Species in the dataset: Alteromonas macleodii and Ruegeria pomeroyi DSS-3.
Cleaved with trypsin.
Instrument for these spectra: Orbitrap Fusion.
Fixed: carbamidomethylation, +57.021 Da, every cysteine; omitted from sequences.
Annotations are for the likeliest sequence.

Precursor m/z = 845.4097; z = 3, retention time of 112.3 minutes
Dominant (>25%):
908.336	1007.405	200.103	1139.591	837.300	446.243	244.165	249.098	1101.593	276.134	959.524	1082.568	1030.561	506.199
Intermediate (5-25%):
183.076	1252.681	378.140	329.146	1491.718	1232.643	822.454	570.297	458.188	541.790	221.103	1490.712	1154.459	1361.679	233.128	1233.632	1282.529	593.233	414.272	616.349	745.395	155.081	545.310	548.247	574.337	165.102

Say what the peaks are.
446.243 = y4; 574.337 = y5 +K; 822.454 = y7 +TF; 1082.568 = y9 +PY; 541.790 = y9 2+; 1139.591 = y10 +G; 570.297 = y10 2+; 1252.681 = y11 +L; 249.098 = b2 +[Gln->pyro-Glu]-QH; 378.140 = b3 +E; 506.199 = b4 +Q; 593.233 = b5 +S; 837.300 = b7 +ED; 908.336 = b8 +A; 1007.405 = b9 +V; 1282.529 = b11 +FQ; 221.103 = a2; 155.081 = internal GP; 276.134 = internal FQ

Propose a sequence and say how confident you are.
[Gln->pyro-Glu]-QHEQSEDAVFQLGPYTFKPAMK [90%]

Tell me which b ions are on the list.
b2, b3, b4, b5, b7, b8, b9 and b11.

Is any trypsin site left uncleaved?
No.

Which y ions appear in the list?
y4, y5, y7, y9, y10 and y11.

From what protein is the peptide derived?
DNA-binding response regulator (SPO3426, Q5LMY6, Ruegeria pomeroyi), residues 123 to 144.